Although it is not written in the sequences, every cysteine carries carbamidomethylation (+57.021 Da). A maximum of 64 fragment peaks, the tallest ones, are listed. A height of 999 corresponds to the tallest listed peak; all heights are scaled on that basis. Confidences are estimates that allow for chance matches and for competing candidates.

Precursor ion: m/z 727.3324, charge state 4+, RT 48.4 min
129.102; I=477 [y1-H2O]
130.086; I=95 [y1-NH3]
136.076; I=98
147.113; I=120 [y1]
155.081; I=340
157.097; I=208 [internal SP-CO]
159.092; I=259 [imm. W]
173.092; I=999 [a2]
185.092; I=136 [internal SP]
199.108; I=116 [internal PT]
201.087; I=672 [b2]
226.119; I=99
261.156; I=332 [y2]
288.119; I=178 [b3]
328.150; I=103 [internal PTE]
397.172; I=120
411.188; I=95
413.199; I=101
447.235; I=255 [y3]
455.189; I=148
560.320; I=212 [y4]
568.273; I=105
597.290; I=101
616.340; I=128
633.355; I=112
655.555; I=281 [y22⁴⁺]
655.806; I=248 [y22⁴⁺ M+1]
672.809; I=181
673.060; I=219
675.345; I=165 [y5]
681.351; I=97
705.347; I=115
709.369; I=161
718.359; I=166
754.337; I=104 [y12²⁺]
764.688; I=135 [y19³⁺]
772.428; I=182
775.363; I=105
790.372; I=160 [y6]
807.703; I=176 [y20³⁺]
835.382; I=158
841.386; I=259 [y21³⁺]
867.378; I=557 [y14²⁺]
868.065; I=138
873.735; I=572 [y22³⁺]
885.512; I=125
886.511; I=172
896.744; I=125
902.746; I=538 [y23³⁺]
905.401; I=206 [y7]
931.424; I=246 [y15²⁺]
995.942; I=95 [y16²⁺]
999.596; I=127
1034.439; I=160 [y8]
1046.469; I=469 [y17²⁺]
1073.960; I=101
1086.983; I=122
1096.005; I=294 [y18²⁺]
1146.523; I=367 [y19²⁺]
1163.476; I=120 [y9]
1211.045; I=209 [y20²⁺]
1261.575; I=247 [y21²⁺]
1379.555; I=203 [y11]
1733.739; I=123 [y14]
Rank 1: AESPTETVTEKPEKSEEEDDDLWNK
Conf.: confident, 99%
Lower-ranked matches: none
Formula: C122H188N30O52
Calculated monoisotopic mass: 2905.2989 Da
Precursor error: +0.6 ppm
Intensity explained: 73%
Bonds covered: 21 of 24
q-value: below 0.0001
Precursor neutral mass: 2905.300 Da

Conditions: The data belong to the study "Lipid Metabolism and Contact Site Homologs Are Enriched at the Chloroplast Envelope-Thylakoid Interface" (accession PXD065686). The sample derives from Lathyrus oleraceus. Recorded for this sample: material: chloroplast membrane fraction; extract: sucrose gradient membrane fraction, in-gel tryptic digest. Digestion enzyme: trypsin. Acquired on Orbitrap Eclipse.